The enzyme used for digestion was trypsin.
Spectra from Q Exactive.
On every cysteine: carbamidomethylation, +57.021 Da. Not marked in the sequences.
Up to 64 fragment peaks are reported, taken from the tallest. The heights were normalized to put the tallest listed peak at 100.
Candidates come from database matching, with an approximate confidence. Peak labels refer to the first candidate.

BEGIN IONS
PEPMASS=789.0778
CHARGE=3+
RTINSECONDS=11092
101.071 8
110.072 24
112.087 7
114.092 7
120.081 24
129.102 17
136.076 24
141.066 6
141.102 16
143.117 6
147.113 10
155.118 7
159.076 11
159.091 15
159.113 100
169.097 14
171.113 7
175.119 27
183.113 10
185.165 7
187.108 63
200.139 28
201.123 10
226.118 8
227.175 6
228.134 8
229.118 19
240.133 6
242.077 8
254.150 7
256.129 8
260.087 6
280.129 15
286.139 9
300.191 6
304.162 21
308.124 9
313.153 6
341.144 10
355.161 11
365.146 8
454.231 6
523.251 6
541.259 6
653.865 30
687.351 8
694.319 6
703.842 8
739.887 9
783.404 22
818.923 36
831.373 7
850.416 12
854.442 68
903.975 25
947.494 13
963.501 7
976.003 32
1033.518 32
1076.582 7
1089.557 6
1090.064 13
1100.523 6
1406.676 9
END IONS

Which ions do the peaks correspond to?
175.119  y1 +R
653.865  y11^2+
739.887  y13^2+ +GD
783.404  y14^2+ +S
818.923  y15^2+ +A
854.442  y16^2+ +A
903.975  y17^2+ +V
947.494  y18^2+ +S
976.003  y19^2+ +G
1033.518  y20^2+ +D
1090.064  y21^2+ +L
187.108  b2 +SV
300.191  b3 +L
687.351  y6-NH3
850.416  y7-NH3
963.501  y8-NH3
1076.582  y9-NH3
169.097  b2-H2O
454.231  b5-H2O
541.259  b6-H2O
159.113  a2
141.066  internal-AS-H2O
143.117  internal-VA-CO
159.076  internal-AS
171.113  internal-VA
201.123  internal-LD-CO
227.175  internal-LI
229.118  internal-LD
242.077  internal-DGS-H2O
260.087  internal-DGS
286.139  internal-LDG
112.087  Imm-R-NH3
136.076  Imm-Y

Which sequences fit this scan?
1. SVLDGSVAASGDNVLIYATSNRR, confident, 99%

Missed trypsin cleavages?
Missed cleavages: 1; C-terminal to R22.

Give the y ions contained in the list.
y1, y11, y13, y14, y15, y16, y17, y18, y19, y20 and y21.

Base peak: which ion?
What appears at m/z 159.113 is a2, namely the first 2 residues (SV), charge 1+, minus CO.

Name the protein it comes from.
PF05673 family protein (L490_4250, A0ABR4RJ77), residues 163 to 185.